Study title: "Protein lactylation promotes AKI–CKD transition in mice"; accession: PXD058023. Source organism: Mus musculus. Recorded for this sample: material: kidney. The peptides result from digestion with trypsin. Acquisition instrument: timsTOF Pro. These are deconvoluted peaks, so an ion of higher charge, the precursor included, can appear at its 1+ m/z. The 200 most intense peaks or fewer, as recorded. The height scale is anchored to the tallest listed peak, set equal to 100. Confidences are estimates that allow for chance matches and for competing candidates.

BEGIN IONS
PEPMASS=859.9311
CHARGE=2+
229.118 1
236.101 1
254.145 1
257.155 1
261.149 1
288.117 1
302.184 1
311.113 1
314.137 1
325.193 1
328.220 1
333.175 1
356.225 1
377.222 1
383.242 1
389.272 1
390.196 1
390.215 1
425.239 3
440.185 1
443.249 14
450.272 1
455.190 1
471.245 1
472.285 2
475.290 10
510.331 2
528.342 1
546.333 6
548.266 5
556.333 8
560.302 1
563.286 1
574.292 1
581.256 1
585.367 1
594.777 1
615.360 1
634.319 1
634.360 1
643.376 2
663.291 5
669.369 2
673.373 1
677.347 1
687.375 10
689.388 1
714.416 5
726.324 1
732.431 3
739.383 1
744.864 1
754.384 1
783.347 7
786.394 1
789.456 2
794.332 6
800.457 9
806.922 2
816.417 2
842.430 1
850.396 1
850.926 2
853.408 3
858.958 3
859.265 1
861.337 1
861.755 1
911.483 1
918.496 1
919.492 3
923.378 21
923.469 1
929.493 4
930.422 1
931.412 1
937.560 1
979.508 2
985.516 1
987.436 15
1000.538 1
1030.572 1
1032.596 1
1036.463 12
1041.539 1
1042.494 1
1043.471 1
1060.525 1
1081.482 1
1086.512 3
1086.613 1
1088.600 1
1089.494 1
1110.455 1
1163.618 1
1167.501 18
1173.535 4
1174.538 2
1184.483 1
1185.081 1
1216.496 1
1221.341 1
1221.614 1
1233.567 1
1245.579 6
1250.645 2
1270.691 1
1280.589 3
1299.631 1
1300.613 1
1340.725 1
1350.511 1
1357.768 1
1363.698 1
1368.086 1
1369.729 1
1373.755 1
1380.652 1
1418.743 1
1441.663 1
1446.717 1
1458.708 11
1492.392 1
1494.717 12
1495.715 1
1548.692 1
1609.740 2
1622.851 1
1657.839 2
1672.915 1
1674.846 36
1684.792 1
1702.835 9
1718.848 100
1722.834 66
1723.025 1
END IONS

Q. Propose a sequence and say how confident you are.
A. FLK(hib)ASVGFGGSC(cam)FQK 90%

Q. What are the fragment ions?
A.
475.290,b3
546.333,b4
560.302,b11-H2O++
615.360,b5-H2O
714.416,b6-H2O
726.324,y6
732.431,b6
783.347,y7
786.394,y14++
789.456,b7
850.926,prec-H2O++
918.496,b8-H2O
919.492,b8-NH3
930.422,y8
987.436,y9
1086.512,y10
1173.535,y11
1174.538,y11 M+1
1280.589,b12-NH3
1441.663,y13-NH3
1458.708,y13